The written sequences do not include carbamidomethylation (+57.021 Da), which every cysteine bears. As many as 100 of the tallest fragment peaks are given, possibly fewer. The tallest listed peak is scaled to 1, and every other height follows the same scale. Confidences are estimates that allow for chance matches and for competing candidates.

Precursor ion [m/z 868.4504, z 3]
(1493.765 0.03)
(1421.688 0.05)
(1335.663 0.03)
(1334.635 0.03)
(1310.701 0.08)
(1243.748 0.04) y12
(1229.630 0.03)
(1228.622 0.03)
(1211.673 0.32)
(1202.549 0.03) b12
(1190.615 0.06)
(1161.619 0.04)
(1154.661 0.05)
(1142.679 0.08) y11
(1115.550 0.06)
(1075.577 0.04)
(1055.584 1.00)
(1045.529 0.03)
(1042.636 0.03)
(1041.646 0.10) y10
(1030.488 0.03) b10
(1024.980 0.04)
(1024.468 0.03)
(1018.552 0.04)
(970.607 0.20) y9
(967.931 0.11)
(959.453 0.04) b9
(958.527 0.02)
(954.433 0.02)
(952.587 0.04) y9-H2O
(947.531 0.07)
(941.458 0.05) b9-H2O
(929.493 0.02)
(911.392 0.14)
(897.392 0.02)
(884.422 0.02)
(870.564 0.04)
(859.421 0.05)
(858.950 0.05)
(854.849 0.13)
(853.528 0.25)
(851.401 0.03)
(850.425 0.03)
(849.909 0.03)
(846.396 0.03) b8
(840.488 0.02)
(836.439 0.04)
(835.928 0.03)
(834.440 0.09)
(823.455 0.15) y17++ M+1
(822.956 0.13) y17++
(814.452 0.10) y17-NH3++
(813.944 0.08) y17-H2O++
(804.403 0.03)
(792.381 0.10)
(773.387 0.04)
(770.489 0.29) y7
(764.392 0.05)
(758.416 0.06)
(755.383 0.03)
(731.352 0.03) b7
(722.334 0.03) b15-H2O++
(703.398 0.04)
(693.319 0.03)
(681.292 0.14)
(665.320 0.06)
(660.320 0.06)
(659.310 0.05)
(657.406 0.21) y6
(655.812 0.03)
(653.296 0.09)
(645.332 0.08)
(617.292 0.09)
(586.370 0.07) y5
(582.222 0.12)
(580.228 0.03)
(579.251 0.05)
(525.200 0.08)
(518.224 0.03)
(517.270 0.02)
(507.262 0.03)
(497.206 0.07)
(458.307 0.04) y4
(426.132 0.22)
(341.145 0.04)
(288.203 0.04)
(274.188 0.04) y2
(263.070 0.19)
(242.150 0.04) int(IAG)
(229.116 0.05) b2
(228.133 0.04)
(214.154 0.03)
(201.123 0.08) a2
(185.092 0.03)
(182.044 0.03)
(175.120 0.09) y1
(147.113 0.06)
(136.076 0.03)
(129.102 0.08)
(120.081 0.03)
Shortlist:
#1 EVASKTN(deam)DIAGDGTTTATVLAQAIVR: 45%
#2 EVASKTN(deam)DLAGDGTTTATVLAQAIVR: 45%
The I/L forms fit the peaks equally well.

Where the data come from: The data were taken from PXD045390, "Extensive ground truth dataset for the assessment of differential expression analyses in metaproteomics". Cleavage enzyme: trypsin. The measurements used Orbitrap Exploris 480 as the mass spectrometer and HCD for fragmentation.